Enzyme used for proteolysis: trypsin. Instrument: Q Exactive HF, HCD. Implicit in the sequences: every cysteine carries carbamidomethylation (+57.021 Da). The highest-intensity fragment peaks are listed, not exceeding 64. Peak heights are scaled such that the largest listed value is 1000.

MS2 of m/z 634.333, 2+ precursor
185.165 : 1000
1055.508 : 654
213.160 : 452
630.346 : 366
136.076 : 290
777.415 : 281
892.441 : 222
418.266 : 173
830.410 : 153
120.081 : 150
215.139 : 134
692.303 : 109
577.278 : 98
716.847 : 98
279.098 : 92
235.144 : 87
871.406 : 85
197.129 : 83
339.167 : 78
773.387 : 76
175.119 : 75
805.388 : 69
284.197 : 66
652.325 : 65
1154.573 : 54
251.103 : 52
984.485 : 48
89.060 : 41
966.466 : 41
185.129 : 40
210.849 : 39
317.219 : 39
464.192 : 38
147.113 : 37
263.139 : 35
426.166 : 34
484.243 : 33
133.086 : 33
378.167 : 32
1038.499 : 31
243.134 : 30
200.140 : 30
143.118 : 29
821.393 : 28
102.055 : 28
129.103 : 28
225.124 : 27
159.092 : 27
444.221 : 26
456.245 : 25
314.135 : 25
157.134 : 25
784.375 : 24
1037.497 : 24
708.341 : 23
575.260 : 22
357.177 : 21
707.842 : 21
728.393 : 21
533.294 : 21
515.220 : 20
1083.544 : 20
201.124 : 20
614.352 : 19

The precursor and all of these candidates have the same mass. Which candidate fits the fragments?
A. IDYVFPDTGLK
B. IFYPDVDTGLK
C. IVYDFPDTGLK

C, namely IVYDFPDTGLK.

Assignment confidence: almost certain
Fragment annotation: 120.081: Imm-F, 129.103: y1-H2O, 136.076: Imm-Y, 147.113: y1, 185.165: a2, 213.160: b2, 235.144: int(VY-CO), 251.103: int(YD-CO), 263.139: int(VY), 279.098: int(YD), 314.135: int(PDT), 317.219: y3, 378.167: int(VYD), 418.266: y4, 426.166: int(YDF), 484.243: int(PDTGL), 533.294: y5, 630.346: y6, 777.415: y7, 892.441: y8, 1037.497: y9-H2O, 1038.499: y9-H2O 13C, 1055.508: y9, 1154.573: y10